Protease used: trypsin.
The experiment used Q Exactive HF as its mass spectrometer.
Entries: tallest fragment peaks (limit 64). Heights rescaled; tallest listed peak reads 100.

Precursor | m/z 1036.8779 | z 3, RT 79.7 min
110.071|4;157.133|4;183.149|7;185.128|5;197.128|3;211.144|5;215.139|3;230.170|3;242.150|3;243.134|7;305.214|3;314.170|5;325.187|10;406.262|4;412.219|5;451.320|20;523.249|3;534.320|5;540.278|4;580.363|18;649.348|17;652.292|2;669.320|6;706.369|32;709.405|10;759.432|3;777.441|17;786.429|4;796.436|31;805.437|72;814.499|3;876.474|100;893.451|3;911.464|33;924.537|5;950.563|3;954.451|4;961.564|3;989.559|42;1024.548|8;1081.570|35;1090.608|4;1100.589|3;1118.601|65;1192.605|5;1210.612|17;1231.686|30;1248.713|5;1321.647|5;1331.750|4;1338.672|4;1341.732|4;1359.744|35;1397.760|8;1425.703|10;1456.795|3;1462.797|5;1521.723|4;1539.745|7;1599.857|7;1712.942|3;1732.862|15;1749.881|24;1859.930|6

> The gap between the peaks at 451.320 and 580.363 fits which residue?
The separation is 129.043, consistent with glutamate (E) at residue mass 129.043.

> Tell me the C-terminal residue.
Lysine (K)

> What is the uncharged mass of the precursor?
Multiplying (m/z − 1.00728) by 3 gives a neutral mass of 3107.612 Da.

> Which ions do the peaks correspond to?
int. AL-CO at 157.133, int. PL-CO at 183.149, int. AL at 185.128, int. PL at 211.144, int. LE-CO at 215.139, int. IQ at 242.150, int. LE at 243.134, whole tag at 305.214, int. ALE at 314.170, int. PLN at 325.187, b1 at 406.262, int. PLNS at 412.219, y1 at 451.320, b2 at 534.320, int. PLNSQ at 540.278, y2 at 580.363, b3 at 649.348, int. PLNSQE at 669.320, b4 at 706.369, y3 at 709.405, a5 at 777.441, y4 at 796.436, b5 at 805.437, b6 at 876.474, y5-H2O at 893.451, y5 at 911.464, a7 at 961.564, b7 at 989.559, y6 at 1024.548, y7 at 1081.570, a8 at 1090.608, b8-H2O at 1100.589, b8 at 1118.601, y8-H2O at 1192.605, y8 at 1210.612, b9 at 1231.686, y9-NH3 at 1321.647, a10 at 1331.750, y9 at 1338.672, b10-H2O at 1341.732, b10 at 1359.744, y10 at 1425.703, b11 at 1456.795, y11-H2O at 1521.723, y11 at 1539.745, y13-NH3 at 1732.862, y13 at 1749.881, y14-H2O at 1859.930

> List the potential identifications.
[TMTpro]-TQDGVALEIQPLNSQEGLDSEEK[TMTpro]
Match probability: 0.99

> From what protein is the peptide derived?
Plasma membrane calcium-transporting ATPase 4 (Atp2b4, Q64542), residues 315 to 337 (not unique: other genes encoding it, 1).

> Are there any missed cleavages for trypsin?
Missed sites: 0.